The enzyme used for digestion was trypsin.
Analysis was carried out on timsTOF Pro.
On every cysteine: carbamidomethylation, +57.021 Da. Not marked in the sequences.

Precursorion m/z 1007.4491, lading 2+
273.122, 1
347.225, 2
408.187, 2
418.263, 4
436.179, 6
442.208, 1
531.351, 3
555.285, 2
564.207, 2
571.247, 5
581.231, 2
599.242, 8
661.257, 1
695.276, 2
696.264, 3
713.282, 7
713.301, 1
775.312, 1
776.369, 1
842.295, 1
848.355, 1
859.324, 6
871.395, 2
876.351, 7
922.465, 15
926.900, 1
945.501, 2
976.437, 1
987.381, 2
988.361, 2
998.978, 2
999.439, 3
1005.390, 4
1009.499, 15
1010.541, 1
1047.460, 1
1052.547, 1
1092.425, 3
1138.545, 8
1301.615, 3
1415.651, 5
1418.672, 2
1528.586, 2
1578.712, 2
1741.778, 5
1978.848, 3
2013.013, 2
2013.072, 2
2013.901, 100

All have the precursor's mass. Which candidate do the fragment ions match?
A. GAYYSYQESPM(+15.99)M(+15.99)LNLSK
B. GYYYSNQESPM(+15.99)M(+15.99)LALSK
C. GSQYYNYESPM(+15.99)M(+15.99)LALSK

GSQYYNYESPM(+15.99)M(+15.99)LALSK (C).

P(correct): 99%
Assignments: 273.122 (b3); 347.225 (y3); 408.187 (a4); 418.263 (y4); 436.179 (b4); 531.351 (y5); 571.247 (a5); 581.231 (b5-H2O); 599.242 (b5); 695.276 (b6-H2O); 696.264 (b6-NH3); 713.282 (b6); 848.355 (a7); 859.324 (b7-NH3); 871.395 (y14(2+)); 876.351 (b7); 922.465 (y8); 926.900 (y15-NH3(2+)); 945.501 (y9-CH4SO); 987.381 (b8-H2O); 988.361 (b8-NH3); 1005.390 (b8); 1009.499 (y9); 1092.425 (b9); 1138.545 (y10); 1301.615 (y11); 1415.651 (y12); 1578.712 (y13); 1741.778 (y14)